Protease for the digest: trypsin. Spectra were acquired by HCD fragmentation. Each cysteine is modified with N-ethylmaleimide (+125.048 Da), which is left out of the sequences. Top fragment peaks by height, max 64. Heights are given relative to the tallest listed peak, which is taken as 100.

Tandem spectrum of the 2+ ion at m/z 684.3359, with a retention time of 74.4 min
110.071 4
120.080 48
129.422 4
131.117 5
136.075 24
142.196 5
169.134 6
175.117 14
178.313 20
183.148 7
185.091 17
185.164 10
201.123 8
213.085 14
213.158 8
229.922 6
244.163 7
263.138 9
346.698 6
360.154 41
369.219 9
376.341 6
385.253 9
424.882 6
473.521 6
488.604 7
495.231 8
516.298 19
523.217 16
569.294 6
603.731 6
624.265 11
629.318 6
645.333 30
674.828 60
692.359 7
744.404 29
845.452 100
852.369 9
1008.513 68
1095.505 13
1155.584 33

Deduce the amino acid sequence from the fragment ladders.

Charge 2+ and m/z 684.3359 put the neutral mass of the precursor at 1366.657 Da.

The y ladder begins at 19.018 (water plus a proton) and is read from the C-terminus:
y1 175.117: +156.099 = R
y3 385.253: +210.136 = a gap that could be L/I + P
y4 516.298: +131.045 = M
y5 645.333: +129.035 = E
y6 744.404: +99.071 = V
y7 845.452: +101.048 = T
y8 1008.513: +163.061 = Y
y9 1155.584: +147.071 = F
Step from the last y ion to MH+: 212.08 = a gap that could be D + P

b series, N-terminal end first, starting from the mass of a proton (1.007):
b2 213.085: +212.078 = a gap that could be D + P
b3 360.154: +147.069 = F
b4 523.217: +163.063 = Y
b5 624.265: +101.048 = T
b7 852.369: +228.104 = a gap that could be D + L/I, or E + V, or M + P, or N + N

Partial sequence: <gap 212.078>FYTVEM<gap 210.136>R.

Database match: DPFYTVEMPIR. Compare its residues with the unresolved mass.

Gap 212.078 -> DP (212.080)
Gap 210.136 -> PI (210.137)
The peptide's calculated mass is 1366.659 Da.

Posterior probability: 99%
Peak identities: immonium F (120.08), immonium Y (136.08), y1 (175.12), a2 (185.09), internal-TV (201.12), b2 (213.09), b3 (360.15), y3 (385.25), y4 (516.30), b4 (523.22), y9-H2O^2+ (569.29), b5 (624.27), y5 (645.33), y6 (744.40), y7 (845.45), b7 (852.37), y8 (1008.51), y9 (1155.58)